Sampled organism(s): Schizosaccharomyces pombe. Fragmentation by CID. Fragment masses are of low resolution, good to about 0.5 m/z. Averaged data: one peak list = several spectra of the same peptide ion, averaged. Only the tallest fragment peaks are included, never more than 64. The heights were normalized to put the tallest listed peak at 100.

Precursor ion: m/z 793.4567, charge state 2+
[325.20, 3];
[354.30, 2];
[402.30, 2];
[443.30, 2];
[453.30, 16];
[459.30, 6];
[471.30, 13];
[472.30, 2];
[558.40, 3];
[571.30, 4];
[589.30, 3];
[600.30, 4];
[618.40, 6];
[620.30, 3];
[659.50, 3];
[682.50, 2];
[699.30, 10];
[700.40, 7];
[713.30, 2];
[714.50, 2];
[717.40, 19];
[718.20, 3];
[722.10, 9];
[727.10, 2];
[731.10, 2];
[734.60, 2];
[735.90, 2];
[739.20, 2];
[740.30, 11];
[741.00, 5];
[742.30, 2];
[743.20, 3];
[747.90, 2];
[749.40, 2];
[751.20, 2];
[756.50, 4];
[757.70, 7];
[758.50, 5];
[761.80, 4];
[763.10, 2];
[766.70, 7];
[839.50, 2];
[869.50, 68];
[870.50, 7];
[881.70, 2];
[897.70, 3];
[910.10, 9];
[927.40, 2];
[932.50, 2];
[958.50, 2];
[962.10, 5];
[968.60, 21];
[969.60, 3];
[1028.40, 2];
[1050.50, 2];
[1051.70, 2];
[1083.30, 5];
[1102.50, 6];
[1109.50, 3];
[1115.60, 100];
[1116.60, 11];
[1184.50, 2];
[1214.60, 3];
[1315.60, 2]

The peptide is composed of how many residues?
16 residues long.

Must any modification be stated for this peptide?
No, none to report.

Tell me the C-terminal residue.
Arginine, symbol R.

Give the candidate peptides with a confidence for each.
AAQTVFVPLTVGGGIR, 0.99

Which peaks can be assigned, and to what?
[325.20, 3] unknown;
[354.30, 2] unknown;
[402.30, 2] y4;
[443.30, 2] unknown;
[453.30, 16] b5-H2O;
[459.30, 6] y5;
[471.30, 13] b5;
[472.30, 2] b5 isotope;
[558.40, 3] unknown;
[571.30, 4] unknown;
[589.30, 3] unknown;
[600.30, 4] b6-H2O;
[618.40, 6] b6;
[620.30, 3] unknown;
[659.50, 3] y7;
[682.50, 2] unknown;
[699.30, 10] b7-H2O;
[700.40, 7] unknown;
[713.30, 2] unknown;
[714.50, 2] unknown;
[717.40, 19] b7;
[718.20, 3] unknown;
[722.10, 9] unknown;
[727.10, 2] unknown;
[731.10, 2] unknown;
[734.60, 2] unknown;
[735.90, 2] unknown;
[739.20, 2] unknown;
[740.30, 11] unknown;
[741.00, 5] unknown;
[742.30, 2] unknown;
[743.20, 3] unknown;
[747.90, 2] unknown;
[749.40, 2] unknown;
[751.20, 2] unknown;
[756.50, 4] unknown;
[757.70, 7] unknown;
[758.50, 5] unknown;
[761.80, 4] unknown;
[763.10, 2] unknown;
[766.70, 7] unknown;
[839.50, 2] unknown;
[869.50, 68] y9;
[870.50, 7] y9 isotope;
[881.70, 2] unknown;
[897.70, 3] unknown;
[910.10, 9] unknown;
[927.40, 2] b9;
[932.50, 2] unknown;
[958.50, 2] unknown;
[962.10, 5] unknown;
[968.60, 21] y10;
[969.60, 3] y10 isotope;
[1028.40, 2] unknown;
[1050.50, 2] unknown;
[1051.70, 2] unknown;
[1083.30, 5] unknown;
[1102.50, 6] unknown;
[1109.50, 3] unknown;
[1115.60, 100] y11;
[1116.60, 11] y11 isotope;
[1184.50, 2] unknown;
[1214.60, 3] unknown;
[1315.60, 2] unknown